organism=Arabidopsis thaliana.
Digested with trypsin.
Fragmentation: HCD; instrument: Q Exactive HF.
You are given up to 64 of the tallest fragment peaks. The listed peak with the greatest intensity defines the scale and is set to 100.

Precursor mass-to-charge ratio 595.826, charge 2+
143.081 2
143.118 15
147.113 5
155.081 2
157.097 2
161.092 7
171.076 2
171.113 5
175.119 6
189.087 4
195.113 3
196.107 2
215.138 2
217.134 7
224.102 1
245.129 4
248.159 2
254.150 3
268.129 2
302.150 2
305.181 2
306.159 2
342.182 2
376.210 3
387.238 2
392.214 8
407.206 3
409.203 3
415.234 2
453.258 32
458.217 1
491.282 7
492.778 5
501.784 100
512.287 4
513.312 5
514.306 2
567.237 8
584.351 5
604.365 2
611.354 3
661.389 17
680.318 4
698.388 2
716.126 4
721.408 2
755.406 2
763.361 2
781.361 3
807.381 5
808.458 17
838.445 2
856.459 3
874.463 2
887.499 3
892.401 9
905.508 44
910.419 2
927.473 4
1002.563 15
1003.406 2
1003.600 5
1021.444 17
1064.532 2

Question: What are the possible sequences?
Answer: TSPPFGIVSGTK
Match probability: 0.99
Also possible: none found

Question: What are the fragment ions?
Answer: internal GI-CO at 143.12, y1+ at 147.11, a2+ at 161.09, b2-H2O+ at 171.08, internal GI at 171.11, b2+ at 189.09, internal PP at 195.11, internal PF-CO at 217.13, internal PF at 245.13, y2+ at 248.16, b3-H2O+ at 268.13, internal PFG at 302.15, y3+ at 305.18, internal PPF at 342.18, y4+ at 392.21, internal PFGI at 415.23, y9++ at 453.26, y5+ at 491.28, y10-H2O++ at 492.78, y10++ at 501.78, internal PPFGI at 512.29, internal PFGIV at 514.31, y6+ at 604.37, internal PPFGIV at 611.35, y7+ at 661.39, y8+ at 808.46, y9-H2O+ at 887.50, y9+ at 905.51, y10+ at 1002.56

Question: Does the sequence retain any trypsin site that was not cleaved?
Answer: Count: 0.

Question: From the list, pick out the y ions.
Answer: y1, y2, y3, y4, y5, y6, y7, y8, y9 and y10.